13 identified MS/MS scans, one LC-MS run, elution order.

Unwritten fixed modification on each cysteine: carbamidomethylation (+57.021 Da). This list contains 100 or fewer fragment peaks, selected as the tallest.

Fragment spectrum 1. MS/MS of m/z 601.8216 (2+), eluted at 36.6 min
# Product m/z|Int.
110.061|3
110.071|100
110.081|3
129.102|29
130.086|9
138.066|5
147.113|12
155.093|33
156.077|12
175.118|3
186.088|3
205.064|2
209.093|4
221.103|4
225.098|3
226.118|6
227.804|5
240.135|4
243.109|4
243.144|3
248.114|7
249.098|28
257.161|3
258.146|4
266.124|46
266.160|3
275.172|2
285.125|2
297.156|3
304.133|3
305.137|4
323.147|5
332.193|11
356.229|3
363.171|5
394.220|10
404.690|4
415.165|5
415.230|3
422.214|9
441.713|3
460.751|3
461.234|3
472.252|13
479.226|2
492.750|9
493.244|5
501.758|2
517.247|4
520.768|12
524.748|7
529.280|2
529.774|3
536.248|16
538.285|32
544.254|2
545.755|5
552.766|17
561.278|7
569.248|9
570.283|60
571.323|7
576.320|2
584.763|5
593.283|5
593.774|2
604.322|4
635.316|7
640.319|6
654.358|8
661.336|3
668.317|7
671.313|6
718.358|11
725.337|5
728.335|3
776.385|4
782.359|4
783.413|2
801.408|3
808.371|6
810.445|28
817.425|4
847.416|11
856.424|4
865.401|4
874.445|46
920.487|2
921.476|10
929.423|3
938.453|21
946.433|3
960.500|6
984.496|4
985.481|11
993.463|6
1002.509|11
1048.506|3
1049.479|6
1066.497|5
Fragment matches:
147.113 → y1 +K
776.385 → y7
847.416 → y8 +A
960.500 → y9 +I
243.144 → b2 +NK
356.229 → b3 +I
985.481 → b9
493.244 → b9^2
129.102 → y1-18
130.086 → y1-17
226.118 → b2-17
Hits:
* NKIAAEEQTAK (high, 90%)
Formula: C50H87N15O19; Theoretical neutral mass: 1201.6303 Da; Neutral mass: 1201.629 Da

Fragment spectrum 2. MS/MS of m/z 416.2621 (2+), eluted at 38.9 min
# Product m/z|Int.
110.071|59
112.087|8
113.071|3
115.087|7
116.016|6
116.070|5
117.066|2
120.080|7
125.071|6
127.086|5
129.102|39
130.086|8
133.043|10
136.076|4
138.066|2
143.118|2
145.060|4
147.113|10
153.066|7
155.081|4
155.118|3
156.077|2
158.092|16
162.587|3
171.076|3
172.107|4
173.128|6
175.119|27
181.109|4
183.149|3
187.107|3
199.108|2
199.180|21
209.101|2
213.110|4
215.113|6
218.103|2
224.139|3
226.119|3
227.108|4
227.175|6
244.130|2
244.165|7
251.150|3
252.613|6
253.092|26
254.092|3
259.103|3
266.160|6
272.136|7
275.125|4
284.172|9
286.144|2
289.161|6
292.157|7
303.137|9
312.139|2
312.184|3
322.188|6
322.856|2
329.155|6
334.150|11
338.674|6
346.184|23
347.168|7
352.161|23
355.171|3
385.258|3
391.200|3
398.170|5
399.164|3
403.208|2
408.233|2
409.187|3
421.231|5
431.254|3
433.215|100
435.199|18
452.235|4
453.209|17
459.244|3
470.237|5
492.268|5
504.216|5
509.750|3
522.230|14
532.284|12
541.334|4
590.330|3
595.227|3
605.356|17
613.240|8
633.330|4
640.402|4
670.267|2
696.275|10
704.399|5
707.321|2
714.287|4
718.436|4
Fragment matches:
147.113 → y1 +K
284.172 → y2 +H
421.231 → y3 +H
492.268 → y4 +A
605.356 → y5 +L
718.436 → y6 +L
227.175 → b2 +LL
129.102 → y1-18
130.086 → y1-17
266.160 → y2-18
199.180 → a2
110.071 → imm(H)
Hits:
* LLLAHHK (very high, 99%)
Formula: C39H66N12O8; Theoretical neutral mass: 830.5127 Da; Neutral mass: 830.510 Da

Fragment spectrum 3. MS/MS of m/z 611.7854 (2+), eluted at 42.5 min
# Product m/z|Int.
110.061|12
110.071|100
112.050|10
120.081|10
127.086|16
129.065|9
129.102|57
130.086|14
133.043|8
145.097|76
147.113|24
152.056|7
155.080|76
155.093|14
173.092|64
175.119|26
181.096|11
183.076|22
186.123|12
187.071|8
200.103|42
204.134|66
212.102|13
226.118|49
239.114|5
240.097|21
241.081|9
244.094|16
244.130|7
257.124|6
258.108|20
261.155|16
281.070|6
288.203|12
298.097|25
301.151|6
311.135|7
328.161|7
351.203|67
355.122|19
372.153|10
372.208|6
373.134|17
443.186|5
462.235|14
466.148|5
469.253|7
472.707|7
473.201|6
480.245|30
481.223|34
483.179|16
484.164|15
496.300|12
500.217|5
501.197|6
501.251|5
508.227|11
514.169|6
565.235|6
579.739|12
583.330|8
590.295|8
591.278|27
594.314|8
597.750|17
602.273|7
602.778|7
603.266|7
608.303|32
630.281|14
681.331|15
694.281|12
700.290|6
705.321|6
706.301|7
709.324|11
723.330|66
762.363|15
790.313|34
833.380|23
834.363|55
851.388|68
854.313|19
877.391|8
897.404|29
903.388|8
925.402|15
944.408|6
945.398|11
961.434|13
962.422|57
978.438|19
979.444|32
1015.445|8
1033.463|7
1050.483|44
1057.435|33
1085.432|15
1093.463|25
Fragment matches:
147.113 → y1 +K
204.134 → y2 +G
351.203 → y3 +F
480.245 → y4 +E
608.303 → y5 +Q
723.330 → y6 +D
851.388 → y7 +Q
979.444 → y8 +Q
1050.483 → y9 +A
173.092 → b2 +AT
244.130 → b3 +A
129.102 → y1-18
130.086 → y1-17
186.123 → y2-18
462.235 → y4-18
590.295 → y5-18
591.278 → y5-17
705.321 → y6-18
706.301 → y6-17
833.380 → y7-18
834.363 → y7-17
961.434 → y8-18
962.422 → y8-17
481.223 → y8-18^2
1033.463 → y9-17
155.080 → b2-18
226.118 → b3-18
145.097 → a2
602.778 → p-18^2
200.103 → int AQ
244.094 → int QD
257.124 → int QQ
301.151 → int TAQ
328.161 → int AQQ
355.122 → int DQE-18
372.153 → int QQD
373.134 → int DQE
443.186 → int AQQD
501.197 → int QDQE
120.081 → imm(F)
Hits:
* ATAQQDQEFGK (very high, 99%)
Formula: C51H79N15O20; Theoretical neutral mass: 1221.5626 Da; Neutral mass: 1221.556 Da
Likely also present: EGALCEENM(+15.99)R [z=2] - y1 175.119, b2 187.071, b3 258.108, y4 565.235, y5 694.281, y6 854.313

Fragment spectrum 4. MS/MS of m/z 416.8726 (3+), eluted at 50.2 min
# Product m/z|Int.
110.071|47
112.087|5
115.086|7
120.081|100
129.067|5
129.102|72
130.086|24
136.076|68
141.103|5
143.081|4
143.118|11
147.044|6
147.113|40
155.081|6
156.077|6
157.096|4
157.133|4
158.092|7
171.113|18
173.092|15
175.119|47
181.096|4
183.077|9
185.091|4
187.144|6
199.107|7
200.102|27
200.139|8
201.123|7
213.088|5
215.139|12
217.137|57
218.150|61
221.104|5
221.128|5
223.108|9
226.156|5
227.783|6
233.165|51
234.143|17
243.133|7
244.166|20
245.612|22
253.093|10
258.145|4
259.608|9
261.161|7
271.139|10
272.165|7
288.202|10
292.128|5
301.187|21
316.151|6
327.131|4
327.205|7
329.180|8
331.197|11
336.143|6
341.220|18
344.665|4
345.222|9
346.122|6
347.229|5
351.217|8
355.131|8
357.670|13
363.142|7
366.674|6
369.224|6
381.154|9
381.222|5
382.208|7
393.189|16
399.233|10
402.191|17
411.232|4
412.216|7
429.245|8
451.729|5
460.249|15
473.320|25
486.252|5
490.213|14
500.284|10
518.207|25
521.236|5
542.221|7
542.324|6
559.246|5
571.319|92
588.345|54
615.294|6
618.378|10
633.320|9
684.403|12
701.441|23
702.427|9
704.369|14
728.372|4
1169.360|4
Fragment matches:
147.113 → y1 +K
486.252 → y4 +AHM
615.294 → y5 +E
728.372 → y6 +L
292.128 → b2 +YQ
521.236 → b4 +QT
129.102 → y1-18
130.086 → y1-17
110.071 → imm(H)
136.076 → imm(Y)
Hits:
* YQQTLEAHMK (high, 90%)
Formula: C54H85N15O17S; Theoretical neutral mass: 1247.5969 Da; Neutral mass: 1247.596 Da
Likely also present: FIAAQGPK [z=2] - y2 244.166, b2 261.161, y3 301.187, y4 429.245, y5 500.284, y6 571.319, y7 684.403

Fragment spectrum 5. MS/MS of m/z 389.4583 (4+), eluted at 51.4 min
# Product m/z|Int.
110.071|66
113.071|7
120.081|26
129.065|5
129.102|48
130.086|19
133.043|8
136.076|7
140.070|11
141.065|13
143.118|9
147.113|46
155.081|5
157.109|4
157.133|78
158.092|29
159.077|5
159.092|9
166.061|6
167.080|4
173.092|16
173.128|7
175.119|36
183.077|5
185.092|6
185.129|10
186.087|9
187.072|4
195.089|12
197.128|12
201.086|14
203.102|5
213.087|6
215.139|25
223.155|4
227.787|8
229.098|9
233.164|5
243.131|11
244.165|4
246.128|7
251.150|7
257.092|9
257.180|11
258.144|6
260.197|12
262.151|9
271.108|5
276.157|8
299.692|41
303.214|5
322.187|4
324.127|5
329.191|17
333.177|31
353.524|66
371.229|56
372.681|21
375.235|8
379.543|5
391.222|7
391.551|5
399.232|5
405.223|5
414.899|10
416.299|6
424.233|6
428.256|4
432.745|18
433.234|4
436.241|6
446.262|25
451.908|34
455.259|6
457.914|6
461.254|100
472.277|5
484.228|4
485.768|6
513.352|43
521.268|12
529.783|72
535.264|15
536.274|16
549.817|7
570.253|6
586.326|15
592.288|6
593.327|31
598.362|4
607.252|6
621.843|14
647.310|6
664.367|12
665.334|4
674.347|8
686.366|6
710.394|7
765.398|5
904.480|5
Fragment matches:
175.119 → y1 +R
303.214 → y2 +K
416.299 → y3 +I
513.352 → y4 +P
257.180 → y4^2
428.256 → y7^2 +DNL
485.768 → y8^2 +D
549.817 → y9^2 +K
399.232 → y10^3 +P
157.109 → y1-18
158.092 → y1-17
213.087 → b2-18
203.102 → a2
Hits:
* ETEPKDDNLPIKR (high, 90%)
Formula: C66H111N19O24; Theoretical neutral mass: 1553.8049 Da; Neutral mass: 1553.804 Da

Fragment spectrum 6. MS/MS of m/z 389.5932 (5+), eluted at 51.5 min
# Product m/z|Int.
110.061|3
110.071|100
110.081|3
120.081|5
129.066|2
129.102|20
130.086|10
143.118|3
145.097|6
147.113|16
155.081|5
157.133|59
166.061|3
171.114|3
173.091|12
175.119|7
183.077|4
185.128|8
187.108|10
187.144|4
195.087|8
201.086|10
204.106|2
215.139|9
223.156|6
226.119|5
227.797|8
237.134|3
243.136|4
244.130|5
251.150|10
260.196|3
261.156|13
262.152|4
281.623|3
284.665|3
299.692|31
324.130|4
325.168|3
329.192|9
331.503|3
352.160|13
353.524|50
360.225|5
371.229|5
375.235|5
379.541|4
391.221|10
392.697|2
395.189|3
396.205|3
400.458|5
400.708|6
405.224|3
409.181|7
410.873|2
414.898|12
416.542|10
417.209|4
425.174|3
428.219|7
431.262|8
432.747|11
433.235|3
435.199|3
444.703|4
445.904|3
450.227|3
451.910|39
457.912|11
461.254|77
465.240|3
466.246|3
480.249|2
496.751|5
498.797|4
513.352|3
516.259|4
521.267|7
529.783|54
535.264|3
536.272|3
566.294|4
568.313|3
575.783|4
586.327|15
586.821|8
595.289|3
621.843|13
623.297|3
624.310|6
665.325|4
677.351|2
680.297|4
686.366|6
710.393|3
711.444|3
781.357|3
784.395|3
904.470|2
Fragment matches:
147.113 → y1 +K
261.156 → y2 +N
360.225 → y3 +V
431.262 → y4 +A
568.313 → y5 +H
284.665 → y5^2
784.395 → y7 +SE
392.697 → y7^2
428.219 → y8^2 +A
496.751 → y9^2 +H
331.503 → y9^3
575.783 → y11^2 +GT
624.310 → y12^2 +P
416.542 → y12^3
450.227 → y13^3 +T
129.102 → y1-18
130.086 → y1-17
244.130 → y2-17
352.160 → int DVH
110.071 → imm(H)
Hits:
* MDVHITPGTHASEHAVNK (very high, 99%)
Formula: C82H130N26O27S; Theoretical neutral mass: 1942.9319 Da; Neutral mass: 1942.930 Da

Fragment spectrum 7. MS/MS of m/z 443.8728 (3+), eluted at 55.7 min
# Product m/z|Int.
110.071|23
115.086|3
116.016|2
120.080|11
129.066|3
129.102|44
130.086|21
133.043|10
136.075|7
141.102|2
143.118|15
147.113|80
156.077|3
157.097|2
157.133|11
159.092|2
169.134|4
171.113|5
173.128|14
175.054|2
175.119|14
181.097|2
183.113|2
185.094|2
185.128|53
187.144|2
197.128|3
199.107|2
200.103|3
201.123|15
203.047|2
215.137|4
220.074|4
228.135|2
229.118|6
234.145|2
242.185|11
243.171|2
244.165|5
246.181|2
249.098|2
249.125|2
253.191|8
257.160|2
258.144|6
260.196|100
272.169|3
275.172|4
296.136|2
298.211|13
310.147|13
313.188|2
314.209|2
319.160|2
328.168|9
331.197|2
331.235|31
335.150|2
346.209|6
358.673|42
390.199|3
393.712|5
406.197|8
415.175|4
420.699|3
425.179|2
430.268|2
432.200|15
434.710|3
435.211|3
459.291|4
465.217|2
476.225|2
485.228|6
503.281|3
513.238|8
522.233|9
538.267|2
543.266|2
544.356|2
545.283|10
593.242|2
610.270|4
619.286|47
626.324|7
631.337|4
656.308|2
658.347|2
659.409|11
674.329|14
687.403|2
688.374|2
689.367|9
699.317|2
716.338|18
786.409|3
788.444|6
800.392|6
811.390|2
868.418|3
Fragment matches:
175.119 → y1 +R
335.150 → y2 +C
432.200 → y3 +P
545.283 → y4 +L
674.329 → y5 +E
811.390 → y6 +H
406.197 → y6^2
868.418 → y7 +G
434.710 → y7^2
485.228 → y8^2 +T
415.175 → y3-17
656.308 → y5-18
476.225 → y8-18^2
133.043 → a1
220.074 → a2
110.071 → imm(H)
Hits:
* CSLTGHELPCR (high, 90%)
Formula: C53H88N18O18S2; Theoretical neutral mass: 1328.5965 Da; Neutral mass: 1328.597 Da

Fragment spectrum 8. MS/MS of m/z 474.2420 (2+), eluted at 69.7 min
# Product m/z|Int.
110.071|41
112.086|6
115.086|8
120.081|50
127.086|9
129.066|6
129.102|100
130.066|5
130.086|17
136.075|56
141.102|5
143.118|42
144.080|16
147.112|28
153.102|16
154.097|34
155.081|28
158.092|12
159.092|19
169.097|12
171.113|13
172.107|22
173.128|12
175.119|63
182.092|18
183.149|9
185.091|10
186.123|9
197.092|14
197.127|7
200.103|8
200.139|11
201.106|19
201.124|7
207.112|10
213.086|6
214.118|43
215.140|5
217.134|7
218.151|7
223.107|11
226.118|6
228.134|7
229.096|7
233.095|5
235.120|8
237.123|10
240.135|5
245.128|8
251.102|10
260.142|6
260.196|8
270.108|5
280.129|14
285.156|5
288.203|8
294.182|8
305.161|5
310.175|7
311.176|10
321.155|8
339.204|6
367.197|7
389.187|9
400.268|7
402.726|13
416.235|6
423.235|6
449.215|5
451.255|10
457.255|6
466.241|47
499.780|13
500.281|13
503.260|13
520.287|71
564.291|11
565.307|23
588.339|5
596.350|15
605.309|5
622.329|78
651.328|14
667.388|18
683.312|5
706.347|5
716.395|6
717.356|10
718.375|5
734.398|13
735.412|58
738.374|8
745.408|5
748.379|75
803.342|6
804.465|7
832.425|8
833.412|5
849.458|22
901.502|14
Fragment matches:
175.119 → y1 +R
423.235 → y3 +TF
520.287 → y4 +P
651.328 → y5 +M
748.379 → y6 +P
200.103 → b2 +QA
158.092 → y1-17
305.161 → y2-17
503.260 → y4-17
182.092 → b2-18
280.129 → b3-17
172.107 → a2
112.086 → imm(R-17)
120.081 → imm(F)
Hits:
* QAPMPTFR (very high, 99%)
Formula: C42H66N12O11S; Theoretical neutral mass: 946.4695 Da; Neutral mass: 946.469 Da
Likely also present: VNLGVGAYR [z=2] - b2 214.118, y4 466.241, y5 565.307, y6 622.329, y7 735.412, y8 849.458

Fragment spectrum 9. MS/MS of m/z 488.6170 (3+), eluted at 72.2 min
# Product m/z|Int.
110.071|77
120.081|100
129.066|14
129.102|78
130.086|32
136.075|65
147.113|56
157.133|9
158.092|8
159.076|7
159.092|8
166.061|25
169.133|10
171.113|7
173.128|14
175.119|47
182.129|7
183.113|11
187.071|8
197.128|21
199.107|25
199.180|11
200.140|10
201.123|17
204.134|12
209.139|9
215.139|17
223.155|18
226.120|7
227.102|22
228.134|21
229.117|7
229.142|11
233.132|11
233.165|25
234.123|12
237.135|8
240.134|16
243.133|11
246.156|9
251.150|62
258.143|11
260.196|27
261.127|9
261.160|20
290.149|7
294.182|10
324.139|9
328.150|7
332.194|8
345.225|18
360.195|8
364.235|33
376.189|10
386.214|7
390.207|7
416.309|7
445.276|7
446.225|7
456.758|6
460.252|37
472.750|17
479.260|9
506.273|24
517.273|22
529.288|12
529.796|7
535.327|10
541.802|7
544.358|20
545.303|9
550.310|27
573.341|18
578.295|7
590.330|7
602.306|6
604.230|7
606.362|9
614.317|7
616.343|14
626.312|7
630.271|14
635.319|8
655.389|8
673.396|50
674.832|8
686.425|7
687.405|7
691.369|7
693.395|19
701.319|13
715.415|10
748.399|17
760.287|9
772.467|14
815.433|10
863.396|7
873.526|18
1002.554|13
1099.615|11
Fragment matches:
147.113 → y1 +K
544.358 → y4 +QLR
673.396 → y5 +E
772.467 → y6 +V
873.526 → y7 +T
1002.554 → y8 +E
1099.615 → y9 +P
550.310 → y9^2
251.150 → b2 +IH
364.235 → b3 +L
590.330 → b5 +PE
691.369 → b6 +T
460.252 → b8^2 +VE
129.102 → y1-18
130.086 → y1-17
200.140 → y3-17^2
655.389 → y5-18
541.802 → y9-17^2
223.155 → a2
328.150 → int PET
110.071 → imm(H)
Hits:
* IHLPETVEQLRK with an M+1 precursor (high, 90%)
* HVKHELAEIIFK (very low, 5%)
The evidence is split between these peptides.
Formula: C65H111N19O19; Theoretical neutral mass: 1461.8304 Da; Neutral mass: 1462.829 Da (M+1 peak)

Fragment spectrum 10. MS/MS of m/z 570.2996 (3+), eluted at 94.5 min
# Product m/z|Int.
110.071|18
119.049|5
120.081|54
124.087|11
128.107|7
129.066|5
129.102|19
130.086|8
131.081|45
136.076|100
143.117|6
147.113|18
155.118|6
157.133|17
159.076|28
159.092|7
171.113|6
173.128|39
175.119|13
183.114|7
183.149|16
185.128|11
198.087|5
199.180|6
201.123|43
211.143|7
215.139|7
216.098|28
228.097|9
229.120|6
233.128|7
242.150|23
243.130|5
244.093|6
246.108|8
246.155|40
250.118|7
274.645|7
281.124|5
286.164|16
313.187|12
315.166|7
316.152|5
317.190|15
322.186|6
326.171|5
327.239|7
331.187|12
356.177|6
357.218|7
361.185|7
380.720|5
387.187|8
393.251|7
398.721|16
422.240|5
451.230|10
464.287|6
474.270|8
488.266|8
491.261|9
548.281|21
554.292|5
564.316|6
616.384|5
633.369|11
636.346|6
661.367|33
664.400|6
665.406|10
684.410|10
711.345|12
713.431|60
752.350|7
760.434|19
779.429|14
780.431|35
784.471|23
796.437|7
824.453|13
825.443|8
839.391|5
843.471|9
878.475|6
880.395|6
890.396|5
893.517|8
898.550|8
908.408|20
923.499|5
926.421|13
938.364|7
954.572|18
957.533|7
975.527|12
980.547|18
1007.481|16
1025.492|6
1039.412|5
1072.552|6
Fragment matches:
175.119 → y1 +R
246.155 → y2 +A
361.185 → y3 +D
474.270 → y4 +L
286.164 → y5^2 +P
684.410 → y6 +I
957.533 → y9 +SSV
1072.552 → y10 +D
229.120 → b2 +DI
752.350 → b7
839.391 → b8 +S
926.421 → b9 +S
1025.492 → b10 +V
554.292 → y5-17
908.408 → b9-18
1007.481 → b10-18
201.123 → a2
110.071 → imm(H)
Hits:
* DILASHDSSVIPLDAR (very high, 99%)
Formula: C73H121N21O26; Theoretical neutral mass: 1707.8792 Da; Neutral mass: 1707.877 Da
Likely also present: SASIDSLAFVK [z=2] - y1 147.113, b2 159.076, b3 246.108, y3 393.251, y4 464.287, y6 664.400, y7 779.429

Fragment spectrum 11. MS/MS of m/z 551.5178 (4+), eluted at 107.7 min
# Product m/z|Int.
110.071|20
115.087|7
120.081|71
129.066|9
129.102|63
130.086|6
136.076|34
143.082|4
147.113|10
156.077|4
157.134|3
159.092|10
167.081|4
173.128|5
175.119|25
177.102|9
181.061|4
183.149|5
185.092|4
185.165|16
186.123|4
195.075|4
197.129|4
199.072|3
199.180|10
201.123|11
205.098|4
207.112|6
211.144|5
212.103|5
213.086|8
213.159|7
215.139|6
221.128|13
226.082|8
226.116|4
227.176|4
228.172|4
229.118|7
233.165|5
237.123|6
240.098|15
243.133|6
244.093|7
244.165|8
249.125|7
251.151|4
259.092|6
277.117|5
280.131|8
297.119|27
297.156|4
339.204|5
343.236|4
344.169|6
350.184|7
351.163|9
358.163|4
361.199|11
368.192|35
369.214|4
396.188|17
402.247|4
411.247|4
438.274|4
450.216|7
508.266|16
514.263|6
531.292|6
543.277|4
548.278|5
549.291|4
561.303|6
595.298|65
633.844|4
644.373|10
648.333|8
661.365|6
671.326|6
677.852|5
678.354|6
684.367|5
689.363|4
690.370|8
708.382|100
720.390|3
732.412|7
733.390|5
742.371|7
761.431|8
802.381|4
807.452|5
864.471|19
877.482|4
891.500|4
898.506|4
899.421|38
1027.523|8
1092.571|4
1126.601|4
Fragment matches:
175.119 → y1 +R
411.247 → y3 +HV
671.326 → y5 +ME
802.381 → y6 +M
899.421 → y7 +P
450.216 → y7^2
1027.523 → y8 +K
514.263 → y8^2
1126.601 → y9 +V
677.852 → y11^2 +EV
742.371 → y12^2 +E
244.093 → b2 +EN
226.082 → b2-18
358.163 → int EEV
110.071 → imm(H)
120.081 → imm(F)
678.354 → y11^2 13C
Hits:
* ENVETFEEVVKPMMEHVR (very high, 99%)
Formula: C95H151N25O31S2; Theoretical neutral mass: 2202.0449 Da; Neutral mass: 2202.042 Da

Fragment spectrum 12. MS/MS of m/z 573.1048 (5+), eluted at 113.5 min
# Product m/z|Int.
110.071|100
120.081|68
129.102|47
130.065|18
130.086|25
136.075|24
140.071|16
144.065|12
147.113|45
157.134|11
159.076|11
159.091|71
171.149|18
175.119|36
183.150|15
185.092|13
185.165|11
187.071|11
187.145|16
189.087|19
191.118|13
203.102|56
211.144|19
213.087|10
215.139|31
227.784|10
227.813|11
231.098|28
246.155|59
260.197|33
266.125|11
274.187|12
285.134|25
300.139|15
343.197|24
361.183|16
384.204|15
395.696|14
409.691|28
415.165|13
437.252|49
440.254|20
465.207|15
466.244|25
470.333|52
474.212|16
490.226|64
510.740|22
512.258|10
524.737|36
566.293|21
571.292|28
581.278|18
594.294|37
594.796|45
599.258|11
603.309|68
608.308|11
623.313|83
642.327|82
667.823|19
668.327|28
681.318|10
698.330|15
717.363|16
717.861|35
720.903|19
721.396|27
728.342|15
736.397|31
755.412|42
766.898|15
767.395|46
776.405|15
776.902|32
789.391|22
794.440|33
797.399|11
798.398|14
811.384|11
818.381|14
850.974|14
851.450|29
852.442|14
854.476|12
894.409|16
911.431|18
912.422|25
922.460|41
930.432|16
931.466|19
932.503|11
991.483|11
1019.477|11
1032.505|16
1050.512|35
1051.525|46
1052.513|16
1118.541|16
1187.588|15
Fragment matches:
147.113 → y1 +K
260.197 → y2 +I
187.145 → y3^2 +L
470.333 → y4 +P
720.903 → y12^2
794.440 → y13^2 +F
850.974 → y14^2 +L
231.098 → b2 +TE
524.737 → b9^2
581.278 → b10^2 +L
129.102 → y1-18
130.086 → y1-17
213.087 → b2-18
1187.588 → b20-18^2
203.102 → a2
437.252 → int SVHL
110.071 → imm(H)
120.081 → imm(F)
159.091 → imm(W)
Hits:
* TELEDHSVHLLFSANRWEQVPLIK (high, 90%)
Formula: C130H201N35O38; Theoretical neutral mass: 2860.4872 Da; Neutral mass: 2860.488 Da
Likely also present: DTFNHLTTWLEDAR [z=3] - y1 175.119, y2 246.155, y3 361.183, y4 490.226, y5 603.309, y6 789.391, b8 930.432, y8 991.483

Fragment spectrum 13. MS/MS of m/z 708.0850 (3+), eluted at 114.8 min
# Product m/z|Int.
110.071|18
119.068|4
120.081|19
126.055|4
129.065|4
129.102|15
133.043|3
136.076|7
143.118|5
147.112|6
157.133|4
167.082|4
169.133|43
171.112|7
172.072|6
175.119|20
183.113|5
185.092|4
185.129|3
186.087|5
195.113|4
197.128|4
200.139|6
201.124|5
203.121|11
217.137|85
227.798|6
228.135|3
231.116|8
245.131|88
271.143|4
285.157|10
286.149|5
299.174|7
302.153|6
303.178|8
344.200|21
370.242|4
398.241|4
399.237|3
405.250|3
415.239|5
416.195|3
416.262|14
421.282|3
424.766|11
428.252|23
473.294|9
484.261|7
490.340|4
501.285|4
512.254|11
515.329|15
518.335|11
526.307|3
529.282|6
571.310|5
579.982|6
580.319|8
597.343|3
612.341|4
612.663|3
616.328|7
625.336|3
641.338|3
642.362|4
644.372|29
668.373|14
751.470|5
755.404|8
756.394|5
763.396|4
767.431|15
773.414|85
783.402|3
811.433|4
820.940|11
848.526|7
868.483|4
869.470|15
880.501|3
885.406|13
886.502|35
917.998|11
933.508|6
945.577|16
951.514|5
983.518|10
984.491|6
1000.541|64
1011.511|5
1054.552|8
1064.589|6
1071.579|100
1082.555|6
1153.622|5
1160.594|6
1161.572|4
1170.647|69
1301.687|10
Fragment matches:
147.112 → y1 +K
428.252 → y4 +PPS
751.470 → y7 +PLI
848.526 → y8 +P
424.766 → y8^2
945.577 → y9 +P
473.294 → y9^2
185.129 → b2 +AL
571.310 → b5 +EKE
668.373 → b6 +P
767.431 → b7 +V
951.514 → b9 +PS
1064.589 → b10 +I
129.102 → y1-18
933.508 → b9-18
157.133 → a2
Hits:
* ALEKEPVPSILPPPLIPPSK (high, 90%)
Formula: C101H168N22O27; Theoretical neutral mass: 2121.2449 Da; Neutral mass: 2121.233 Da

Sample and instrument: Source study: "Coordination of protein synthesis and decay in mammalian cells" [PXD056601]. The sample originates from Mus musculus. Digestion: trypsin. How were the spectra acquired? On Orbitrap Exploris 480, using HCD.